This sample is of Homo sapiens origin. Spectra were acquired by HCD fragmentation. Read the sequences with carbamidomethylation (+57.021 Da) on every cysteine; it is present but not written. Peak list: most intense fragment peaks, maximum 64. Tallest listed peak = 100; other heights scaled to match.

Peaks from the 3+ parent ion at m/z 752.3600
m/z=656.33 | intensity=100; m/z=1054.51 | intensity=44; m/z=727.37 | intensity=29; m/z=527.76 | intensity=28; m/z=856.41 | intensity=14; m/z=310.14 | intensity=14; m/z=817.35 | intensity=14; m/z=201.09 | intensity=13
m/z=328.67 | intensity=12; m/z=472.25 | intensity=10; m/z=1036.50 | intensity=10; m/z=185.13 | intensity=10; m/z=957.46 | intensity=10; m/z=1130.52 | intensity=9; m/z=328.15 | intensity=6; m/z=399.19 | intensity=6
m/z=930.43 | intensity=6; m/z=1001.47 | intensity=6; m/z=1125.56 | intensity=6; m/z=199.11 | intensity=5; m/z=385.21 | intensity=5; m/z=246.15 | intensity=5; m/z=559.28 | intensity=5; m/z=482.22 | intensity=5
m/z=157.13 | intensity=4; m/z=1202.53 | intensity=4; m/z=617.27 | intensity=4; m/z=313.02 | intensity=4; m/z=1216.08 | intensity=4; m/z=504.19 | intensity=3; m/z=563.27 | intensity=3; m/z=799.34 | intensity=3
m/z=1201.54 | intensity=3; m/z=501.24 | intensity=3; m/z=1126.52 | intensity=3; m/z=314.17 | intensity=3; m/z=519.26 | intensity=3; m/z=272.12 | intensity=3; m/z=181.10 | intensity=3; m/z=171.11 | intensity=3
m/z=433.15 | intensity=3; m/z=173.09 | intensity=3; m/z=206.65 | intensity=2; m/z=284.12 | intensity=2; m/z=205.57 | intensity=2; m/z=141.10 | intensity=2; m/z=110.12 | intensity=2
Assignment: LAEASSEELAEAPTEAPSPEAR (0.99)
PTMs: none
Theoretical neutral mass: 2254.0601 Da
Intensity explained: 91%
Bonds covered: 15 of 21
Precursor neutral mass: 2254.058 Da
Order not fixed by the main ion series: L1-A2, S6-E8, S18-E20, A21-R22
Peak annotations: 157.13 a2 | 171.11 int PT-CO | 173.09 int AE-CO | 181.10 int PT-H2O | 185.13 b2 | 199.11 int PT | 201.09 int AE | 246.15 y2 | 272.12 int AEA | 310.14 int PTE-H2O | 314.17 b3 | 328.15 int PTE | 328.67 y6++ | 385.21 b4 | 399.19 int EAPT | 433.15 int SSEE | 472.25 b5 | 482.22 int PSPEA | 527.76 y10++ | 559.28 y5 | 563.27 y11++ | 656.33 y6 | 727.37 y7 | 799.34 b8-H2O | 817.35 b8 | 856.41 y8 | 930.43 b9 | 957.46 y9 | 1001.47 b10 | 1036.50 y10-H2O | 1054.51 y10 | 1125.56 y11 | 1130.52 b11 | 1201.54 b12